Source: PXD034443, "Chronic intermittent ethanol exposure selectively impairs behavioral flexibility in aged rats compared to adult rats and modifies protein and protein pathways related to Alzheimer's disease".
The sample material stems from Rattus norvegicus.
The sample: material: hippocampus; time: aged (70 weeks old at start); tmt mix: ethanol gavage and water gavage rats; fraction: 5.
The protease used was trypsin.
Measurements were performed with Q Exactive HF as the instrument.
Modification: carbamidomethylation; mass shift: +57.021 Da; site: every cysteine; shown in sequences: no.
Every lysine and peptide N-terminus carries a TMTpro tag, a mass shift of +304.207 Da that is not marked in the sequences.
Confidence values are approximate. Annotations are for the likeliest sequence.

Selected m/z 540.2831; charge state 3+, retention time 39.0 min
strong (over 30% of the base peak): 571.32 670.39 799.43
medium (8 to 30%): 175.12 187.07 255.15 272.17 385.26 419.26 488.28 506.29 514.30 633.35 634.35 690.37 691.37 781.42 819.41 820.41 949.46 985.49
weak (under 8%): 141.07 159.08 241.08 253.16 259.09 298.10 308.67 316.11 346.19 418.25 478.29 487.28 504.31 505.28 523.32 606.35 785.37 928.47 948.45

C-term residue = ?
Arginine, symbol R.

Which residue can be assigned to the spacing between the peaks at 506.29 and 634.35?
Between the peaks lies a gap of 128.06, matching glutamine (Q), for which the residue mass is 128.06.

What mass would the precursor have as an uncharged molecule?
Multiplying (m/z − 1.00728) by 3 gives a neutral mass of 1617.827 Da.

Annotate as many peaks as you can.
m/z 159.08: internal GE-CO
m/z 175.12: y1
m/z 187.07: internal GE
m/z 241.08: internal EE-H2O
m/z 255.15: y2-NH3
m/z 259.09: internal EE
m/z 272.17: y2
m/z 298.10: internal GEE-H2O
m/z 316.11: internal GEE
m/z 385.26: y3
m/z 419.26: b2
m/z 478.29: a3
m/z 488.28: b3-H2O
m/z 506.29: b3
m/z 514.30: y4
m/z 571.32: y5
m/z 606.35: a4
m/z 634.35: b4
m/z 670.39: y6
m/z 691.37: b5
m/z 781.42: y7-H2O
m/z 799.43: y7
m/z 820.41: b6
m/z 928.47: y8
m/z 949.46: b7
m/z 985.49: y9

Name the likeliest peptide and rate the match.
* GGSQGEEVGELPR [high]

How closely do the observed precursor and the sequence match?
Theoretical m/z 540.2834; mass error -0.5 ppm.